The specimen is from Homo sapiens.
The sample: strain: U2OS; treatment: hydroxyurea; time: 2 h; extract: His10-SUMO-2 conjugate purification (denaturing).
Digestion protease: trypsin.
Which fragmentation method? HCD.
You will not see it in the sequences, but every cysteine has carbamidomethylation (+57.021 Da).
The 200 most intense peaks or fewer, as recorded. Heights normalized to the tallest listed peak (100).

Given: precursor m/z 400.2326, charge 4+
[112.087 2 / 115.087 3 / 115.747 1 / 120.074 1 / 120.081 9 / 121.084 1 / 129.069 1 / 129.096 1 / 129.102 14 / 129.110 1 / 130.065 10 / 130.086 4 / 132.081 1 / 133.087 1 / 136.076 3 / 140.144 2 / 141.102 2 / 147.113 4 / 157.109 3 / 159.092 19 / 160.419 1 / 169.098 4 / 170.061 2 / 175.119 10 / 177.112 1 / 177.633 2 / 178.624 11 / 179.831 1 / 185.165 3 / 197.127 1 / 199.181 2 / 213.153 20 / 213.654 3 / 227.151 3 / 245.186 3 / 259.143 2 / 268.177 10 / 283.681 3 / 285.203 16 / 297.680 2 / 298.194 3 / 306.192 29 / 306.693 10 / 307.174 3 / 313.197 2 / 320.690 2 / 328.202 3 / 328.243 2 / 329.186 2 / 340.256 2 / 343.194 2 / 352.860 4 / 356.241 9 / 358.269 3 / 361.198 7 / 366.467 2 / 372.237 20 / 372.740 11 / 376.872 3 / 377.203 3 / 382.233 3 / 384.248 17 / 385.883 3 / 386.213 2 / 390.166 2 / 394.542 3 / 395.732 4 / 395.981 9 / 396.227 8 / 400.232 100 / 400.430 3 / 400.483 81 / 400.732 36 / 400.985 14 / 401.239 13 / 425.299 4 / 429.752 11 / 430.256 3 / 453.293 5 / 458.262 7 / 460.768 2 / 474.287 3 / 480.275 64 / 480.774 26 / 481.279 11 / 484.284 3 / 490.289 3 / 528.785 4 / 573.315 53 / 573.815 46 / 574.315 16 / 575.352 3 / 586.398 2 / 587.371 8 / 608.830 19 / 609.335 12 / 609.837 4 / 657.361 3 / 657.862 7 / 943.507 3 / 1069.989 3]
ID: RKPAWTDRILWR [99%]
Theoretical neutral mass: 1596.9001 Da
Mass error: +0.7 ppm
Matched intensity: 69%
Bonds covered: 10 of 11
Source protein: Inositol polyphosphate 5-phosphatase K (INPP5K, Q9BT40)
Location: 263-274
Order taken from the database: R1-K2
Peaks accounted for: 175.119 is y1 +R, 361.198 is y2 +W, 474.287 is y3 +L, 587.371 is y4 +I, 372.237 is y5^2 +R, 429.752 is y6^2 +D, 480.275 is y7^2 +T, 573.315 is y8^2 +W, 608.830 is y9^2 +A, 657.361 is y10^2 +P, 329.186 is y10^4, 285.203 is b2 +RK, 453.293 is b4 +PA, 227.151 is b4^2, 157.109 is y1-H2O, 268.177 is b2-NH3, 425.299 is a4, 395.732 is p-H2O^4, 395.981 is p-NH3^4, 400.232 is p^4, 141.102 is PA-CO internal, 169.098 is PA internal, 112.087 is Imm-R-NH3, 159.092 is Imm-W, 372.740 is y5^2 isotope, 400.483 is p^4 isotope, 400.732 is p^4 2nd isotope, 400.985 is p^4 3rd isotope, 430.256 is y6^2 isotope, 480.774 is y7^2 isotope, 481.279 is y7^2 2nd isotope, 573.815 is y8^2 isotope, 574.315 is y8^2 2nd isotope, 609.335 is y9^2 isotope, 609.837 is y9^2 2nd isotope